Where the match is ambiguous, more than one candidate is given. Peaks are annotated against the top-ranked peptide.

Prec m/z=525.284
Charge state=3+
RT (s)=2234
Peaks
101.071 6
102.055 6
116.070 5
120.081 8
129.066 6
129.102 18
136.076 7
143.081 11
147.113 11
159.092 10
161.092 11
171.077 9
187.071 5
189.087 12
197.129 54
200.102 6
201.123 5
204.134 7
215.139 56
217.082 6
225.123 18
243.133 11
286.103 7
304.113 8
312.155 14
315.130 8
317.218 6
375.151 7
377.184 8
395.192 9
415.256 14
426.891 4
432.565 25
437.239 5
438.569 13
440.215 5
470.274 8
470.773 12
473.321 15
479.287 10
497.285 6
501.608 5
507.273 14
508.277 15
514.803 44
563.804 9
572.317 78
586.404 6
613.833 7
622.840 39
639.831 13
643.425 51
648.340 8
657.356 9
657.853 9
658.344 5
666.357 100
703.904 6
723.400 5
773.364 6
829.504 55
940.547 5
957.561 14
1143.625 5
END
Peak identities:
101.071	imm. Q
102.055	a1
129.102	y1-H2O
147.113	y1
159.092	imm. W
161.092	internal-ST-CO
171.077	internal-ST-H2O
187.071	internal-DA
189.087	internal-ST
200.102	internal-AQ
201.123	internal-LS
204.134	y2
215.139	a2
217.082	internal-TD
225.123	b2-H2O
243.133	b2
286.103	internal-STD-H2O
304.113	internal-STD
312.155	b3-H2O
315.130	internal-DAQ
317.218	y3
375.151	internal-STDA
415.256	y7^2
470.773	y8-NH3^2
473.321	y4
479.287	y8^2
514.803	y9^2
563.804	y10-NH3^2
572.317	y10^2
586.404	y5
613.833	y11-H2O^2
622.840	y11^2
643.425	y6
657.356	y12-H2O^2
657.853	y12-H2O^2 isotope
658.344	y12-H2O^2 2nd isotope
666.357	y12^2
829.504	y7
957.561	y8
1143.625	y10
Suggested sequence: ELSTDAQWGIRLGK
Reliability: secure
Modified residues: none | Molecular formula: C69H112N20O22 | Theoretical neutral mass: 1572.8260 Da | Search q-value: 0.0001 | Measured neutral mass: 1572.830 Da | Order not fixed by the main ion series: E1-L2

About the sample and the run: Conditions of this sample: run type: standard; material: synthetic tryptic peptide pool. The instrument in this experiment was Orbitrap Fusion ETD; ions were fragmented by HCD. Origin: chemical peptide synthesis.